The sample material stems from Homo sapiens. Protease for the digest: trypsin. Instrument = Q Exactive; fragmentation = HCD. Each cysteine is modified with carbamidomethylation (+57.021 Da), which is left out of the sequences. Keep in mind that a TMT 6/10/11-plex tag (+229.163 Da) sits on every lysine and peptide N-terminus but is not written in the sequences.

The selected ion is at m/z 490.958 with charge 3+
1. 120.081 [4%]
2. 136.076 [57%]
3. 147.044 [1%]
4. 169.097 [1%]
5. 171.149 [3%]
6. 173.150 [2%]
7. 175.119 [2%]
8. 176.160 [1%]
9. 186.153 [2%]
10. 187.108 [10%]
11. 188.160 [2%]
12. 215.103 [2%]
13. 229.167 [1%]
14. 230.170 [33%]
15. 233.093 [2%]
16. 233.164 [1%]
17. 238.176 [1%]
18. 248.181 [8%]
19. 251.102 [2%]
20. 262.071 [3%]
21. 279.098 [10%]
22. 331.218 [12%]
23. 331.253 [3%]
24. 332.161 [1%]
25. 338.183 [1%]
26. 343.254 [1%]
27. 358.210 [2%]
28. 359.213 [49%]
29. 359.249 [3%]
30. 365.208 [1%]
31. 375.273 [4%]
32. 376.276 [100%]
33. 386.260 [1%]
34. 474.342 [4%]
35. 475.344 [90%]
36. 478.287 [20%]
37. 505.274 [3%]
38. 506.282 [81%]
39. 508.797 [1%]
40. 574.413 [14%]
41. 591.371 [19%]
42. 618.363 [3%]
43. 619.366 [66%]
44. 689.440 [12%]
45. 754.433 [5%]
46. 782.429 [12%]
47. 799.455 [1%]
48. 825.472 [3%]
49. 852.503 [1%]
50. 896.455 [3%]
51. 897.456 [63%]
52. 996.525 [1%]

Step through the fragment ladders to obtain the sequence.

The precursor at m/z 490.958 with charge 3+ has a neutral mass of 1469.852 Da.

Reading from the C-terminal end, the y series starts at water plus a proton (19.018):
y1 376.276: +357.258 = K(+229.16)
y2 475.344: +99.068 = V
y3 574.413: +99.069 = V
y4 689.440: +115.027 = D
y5 852.503: +163.063 = Y
Last y ion to whole peptide (MH+): 618.36 = an open gap

Reading from the N-terminal end, the b series starts at a proton (1.007):
b1 359.213: +358.206 = E with the terminal +229.16
b2 506.282: +147.069 = F
b3 619.366: +113.084 = L/I
b4 782.429: +163.063 = Y
b5 897.456: +115.027 = D
b6 996.525: +99.069 = V
From the last b ion up to MH+ less water: 456.32 = a mass that would fit K(+229.16) + V

For the matched peptide, EFLYDVVK, the calculated mass is 1469.854 Da. Note that the steps do not separate L from I.

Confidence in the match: firm
Assignments: y(1) 376.276; y(2) 475.344; y(2)^2 238.176; y(3) 574.413; y(4) 689.440; y(5) 852.503; b(1) 359.213; b(2) 506.282; b(3) 619.366; b(4) 782.429; b(5) 897.456; b(6) 996.525; y(1)-17 359.249; a(1) 331.218; a(2) 478.287; a(3) 591.371; a(4) 754.433; int(DV-28) 187.108; int(DV) 215.103; int(YD-28) 251.102; int(YD) 279.098; imm F 120.081; imm Y 136.076; intact tag 230.170